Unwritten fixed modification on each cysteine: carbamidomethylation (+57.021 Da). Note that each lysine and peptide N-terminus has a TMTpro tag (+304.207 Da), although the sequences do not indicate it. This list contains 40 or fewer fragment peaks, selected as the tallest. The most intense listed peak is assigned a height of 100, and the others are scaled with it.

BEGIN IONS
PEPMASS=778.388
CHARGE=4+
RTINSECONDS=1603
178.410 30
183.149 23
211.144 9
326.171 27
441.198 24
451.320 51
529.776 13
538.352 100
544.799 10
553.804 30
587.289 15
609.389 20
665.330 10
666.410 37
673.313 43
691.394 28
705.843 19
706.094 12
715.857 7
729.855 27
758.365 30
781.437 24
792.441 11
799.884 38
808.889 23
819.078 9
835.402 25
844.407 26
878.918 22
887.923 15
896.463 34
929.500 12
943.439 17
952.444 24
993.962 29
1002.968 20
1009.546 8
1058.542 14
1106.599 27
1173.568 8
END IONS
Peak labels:
y1	451.32
y2	538.35
y3	609.39
y4	666.41
y5	781.44
y6	896.46
y7	1009.55
y8	1106.60
y8++	553.80
b4	691.39
b5	792.44
b6	929.50
b7	1058.54
b7++	529.78
b8	1173.57
b8++	587.29
b10++	673.31
b11++	729.86
b12++	758.37
b13++	808.89
b14++	844.41
b15++	887.92
b16++	952.44
b17++	1002.97
y8-H2O++	544.80
b13-H2O++	799.88
b14-H2O++	835.40
b15-H2O++	878.92
b16-H2O++	943.44
b17-H2O++	993.96
internal PL-CO	183.15
internal PL	211.14
internal PLD	326.17
internal PLDD	441.20
Likeliest peptide: AVTDTHEN[Deamidated]GDLGTASETPLDDGASK - 0.99
PTMs: deamidation on N8
Bond coverage: 20 of 24
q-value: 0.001
Protein's organism: Homo sapiens
Precursor neutral mass: 3109.523 Da

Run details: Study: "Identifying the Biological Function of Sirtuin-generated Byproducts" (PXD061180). The material is from Homo sapiens. The sample: strain: HCT116; material: cell lysate; extract: soluble fraction after 48-58 °C heat gradient; multiplexed treatments: water control, O-acetyl-ADP-ribose, ADP-ribose, nicotinamide, NAD, AMP (1 mM each). Digestion was done with trypsin. These are HCD spectra acquired on Orbitrap Fusion Lumos.